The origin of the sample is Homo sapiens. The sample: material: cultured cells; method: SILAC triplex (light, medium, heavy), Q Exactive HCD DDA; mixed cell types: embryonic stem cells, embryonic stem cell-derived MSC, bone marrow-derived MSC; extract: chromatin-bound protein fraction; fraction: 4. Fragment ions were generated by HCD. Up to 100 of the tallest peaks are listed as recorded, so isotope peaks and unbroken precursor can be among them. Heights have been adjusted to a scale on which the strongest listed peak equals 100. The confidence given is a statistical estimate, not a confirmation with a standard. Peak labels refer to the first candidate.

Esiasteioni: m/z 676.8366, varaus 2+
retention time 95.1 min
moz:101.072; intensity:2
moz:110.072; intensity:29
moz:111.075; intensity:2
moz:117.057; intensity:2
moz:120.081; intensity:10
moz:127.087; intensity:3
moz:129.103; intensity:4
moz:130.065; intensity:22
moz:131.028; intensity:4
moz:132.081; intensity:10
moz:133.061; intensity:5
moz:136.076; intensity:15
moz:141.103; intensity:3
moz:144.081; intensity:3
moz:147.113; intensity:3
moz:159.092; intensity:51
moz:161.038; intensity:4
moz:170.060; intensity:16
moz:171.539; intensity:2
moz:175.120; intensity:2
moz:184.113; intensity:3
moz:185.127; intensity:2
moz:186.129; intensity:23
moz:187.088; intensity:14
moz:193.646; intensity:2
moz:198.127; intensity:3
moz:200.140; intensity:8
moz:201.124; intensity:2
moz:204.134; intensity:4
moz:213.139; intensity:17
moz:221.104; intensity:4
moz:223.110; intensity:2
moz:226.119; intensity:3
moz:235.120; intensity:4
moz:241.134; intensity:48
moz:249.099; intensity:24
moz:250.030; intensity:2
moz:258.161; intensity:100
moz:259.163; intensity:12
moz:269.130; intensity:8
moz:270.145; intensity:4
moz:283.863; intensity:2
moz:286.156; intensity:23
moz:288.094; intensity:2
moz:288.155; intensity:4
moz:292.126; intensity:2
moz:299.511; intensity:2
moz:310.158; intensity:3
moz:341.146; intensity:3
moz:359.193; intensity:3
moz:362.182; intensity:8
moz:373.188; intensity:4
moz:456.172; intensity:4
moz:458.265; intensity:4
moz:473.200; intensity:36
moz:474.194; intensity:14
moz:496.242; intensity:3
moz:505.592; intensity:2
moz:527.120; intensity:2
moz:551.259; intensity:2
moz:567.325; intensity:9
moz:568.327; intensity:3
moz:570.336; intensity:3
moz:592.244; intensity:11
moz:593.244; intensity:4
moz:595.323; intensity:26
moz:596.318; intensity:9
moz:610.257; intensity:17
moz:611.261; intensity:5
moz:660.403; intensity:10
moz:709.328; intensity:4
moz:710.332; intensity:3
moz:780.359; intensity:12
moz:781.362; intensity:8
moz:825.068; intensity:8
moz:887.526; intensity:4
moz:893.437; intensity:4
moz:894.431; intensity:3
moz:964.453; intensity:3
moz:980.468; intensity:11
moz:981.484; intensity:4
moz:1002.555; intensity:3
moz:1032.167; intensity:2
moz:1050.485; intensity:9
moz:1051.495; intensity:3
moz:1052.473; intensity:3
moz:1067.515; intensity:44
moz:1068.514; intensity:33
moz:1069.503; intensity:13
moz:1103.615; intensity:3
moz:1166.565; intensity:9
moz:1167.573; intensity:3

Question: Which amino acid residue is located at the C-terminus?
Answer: N, asparagine.

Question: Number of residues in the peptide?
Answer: Residues: 13.

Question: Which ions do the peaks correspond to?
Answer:
m/z 110.072: immonium H
m/z 111.075: immonium H iso1
m/z 133.061: y1
m/z 159.092: immonium W
m/z 185.127: int. LA
m/z 201.124: int. SL
m/z 226.119: int. PAG
m/z 235.120: int. HP
m/z 258.161: a2
m/z 259.163: a2 iso1
m/z 270.145: int. SSL-18
m/z 286.156: b2
m/z 288.155: int. SSL
m/z 341.146: int. PAGD
m/z 359.193: int. SSLA
m/z 373.188: b3
m/z 456.172: y5-17
m/z 473.200: y5
m/z 592.244: y6-18
m/z 593.244: y6-18 iso1
m/z 610.257: y6
m/z 611.261: y6 iso1
m/z 709.328: y7
m/z 710.332: y7 iso1
m/z 780.359: y8
m/z 781.362: y8 iso1
m/z 893.437: y9
m/z 980.468: y10
m/z 1050.485: y11-17
m/z 1051.495: y11-17 iso1
m/z 1067.515: y11
m/z 1068.514: y11 iso1
m/z 1166.565: y12
m/z 1167.573: y12 iso1

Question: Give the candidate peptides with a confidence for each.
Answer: WVSSLAVHPAGDN
Assignment confidence: confident

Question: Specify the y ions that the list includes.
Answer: y1, y5, y6, y7, y8, y9, y10, y11 and y12.

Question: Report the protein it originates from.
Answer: Ribosome biogenesis protein BOP1 (BOP1, Q14137), residues 622 to 634.